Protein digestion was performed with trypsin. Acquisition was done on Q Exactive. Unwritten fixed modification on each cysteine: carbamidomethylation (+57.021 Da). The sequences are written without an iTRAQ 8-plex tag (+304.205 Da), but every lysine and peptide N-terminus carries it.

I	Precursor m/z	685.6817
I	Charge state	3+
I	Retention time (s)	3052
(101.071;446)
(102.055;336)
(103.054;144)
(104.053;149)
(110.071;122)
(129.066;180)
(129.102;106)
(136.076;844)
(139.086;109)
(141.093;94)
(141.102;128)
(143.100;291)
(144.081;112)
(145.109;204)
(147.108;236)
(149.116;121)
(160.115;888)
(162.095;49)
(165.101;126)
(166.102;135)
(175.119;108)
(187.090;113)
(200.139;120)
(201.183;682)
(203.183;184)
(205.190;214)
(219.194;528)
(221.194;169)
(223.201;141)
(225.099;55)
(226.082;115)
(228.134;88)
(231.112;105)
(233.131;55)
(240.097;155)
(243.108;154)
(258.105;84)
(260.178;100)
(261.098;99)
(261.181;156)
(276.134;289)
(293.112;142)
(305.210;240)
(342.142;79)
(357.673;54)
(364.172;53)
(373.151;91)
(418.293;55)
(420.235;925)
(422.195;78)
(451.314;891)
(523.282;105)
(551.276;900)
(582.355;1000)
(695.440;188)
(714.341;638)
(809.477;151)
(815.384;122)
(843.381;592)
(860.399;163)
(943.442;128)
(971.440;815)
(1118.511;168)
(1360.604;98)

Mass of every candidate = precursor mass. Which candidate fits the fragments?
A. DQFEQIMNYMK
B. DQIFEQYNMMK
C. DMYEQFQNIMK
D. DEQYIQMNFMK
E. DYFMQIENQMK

Answer: C, DMYEQFQNIMK. Compare the matched b and y ions: 3 for A, 3 for B, 11 for C, 3 for D and 3 for E.

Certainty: 0.90
Fragment ions:
m/z 451.314: y1 +K
m/z 582.355: y2 +M
m/z 695.440: y3 +I
m/z 809.477: y4 +N
m/z 420.235: b1 +D
m/z 551.276: b2 +M
m/z 714.341: b3 +Y
m/z 843.381: b4 +E
m/z 971.440: b5 +Q
m/z 1118.511: b6 +F
m/z 1360.604: b8 +QN
m/z 523.282: a2
m/z 815.384: a4
m/z 943.442: a5
m/z 200.139: int. NI-CO
m/z 228.134: int. NI
m/z 240.097: int. EQ-H2O
m/z 243.108: int. QN
m/z 258.105: int. EQ
m/z 276.134: int. QF
m/z 293.112: int. YE
m/z 101.071: Q immonium
m/z 102.055: E immonium
m/z 104.053: M immonium
m/z 136.076: Y immonium
m/z 305.210: tag ion